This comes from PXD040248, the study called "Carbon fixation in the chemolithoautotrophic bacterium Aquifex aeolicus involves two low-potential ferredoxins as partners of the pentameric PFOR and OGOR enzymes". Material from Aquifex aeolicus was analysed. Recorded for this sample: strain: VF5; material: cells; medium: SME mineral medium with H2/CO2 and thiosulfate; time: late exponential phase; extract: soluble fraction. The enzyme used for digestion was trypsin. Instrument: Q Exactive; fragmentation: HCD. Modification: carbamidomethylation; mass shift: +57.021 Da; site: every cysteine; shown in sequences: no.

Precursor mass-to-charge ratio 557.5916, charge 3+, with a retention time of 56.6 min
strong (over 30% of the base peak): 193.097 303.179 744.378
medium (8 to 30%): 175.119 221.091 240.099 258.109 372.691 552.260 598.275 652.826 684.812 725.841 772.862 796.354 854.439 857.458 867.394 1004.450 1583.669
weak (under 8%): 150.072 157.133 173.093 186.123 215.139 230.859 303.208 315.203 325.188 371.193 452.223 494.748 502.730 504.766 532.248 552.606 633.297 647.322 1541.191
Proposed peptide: GYM(ox)VTVHAYTNDQR, firm
PTMs: oxidation on M3 | Chemical formula: C71H107N21O24S | Theoretical neutral mass: 1669.7519 Da | Precursor error: +0.7 ppm | Bond coverage: 9 of 13 | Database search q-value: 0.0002 | Protein match: Glyceraldehyde-3-phosphate dehydrogenase (gap, O67161) | Protein positions: 173-186 | Species: Aquifex aeolicus
Fragment ions: {"175.119": "y1", "303.179": "y2", "532.248": "y4", "633.297": "y5", "796.354": "y6", "867.394": "y7", "1004.450": "y8", "502.730": "y8²⁺", "552.260": "y9²⁺", "725.841": "y12²⁺", "221.091": "b2", "193.097": "a2"}
Probable second peptide in the scan: EQIPEEIEK, charge 2, m/z 557.79; its peaks: b2 258.109, b3 371.193, y5 647.322, y6 744.378, y7 857.458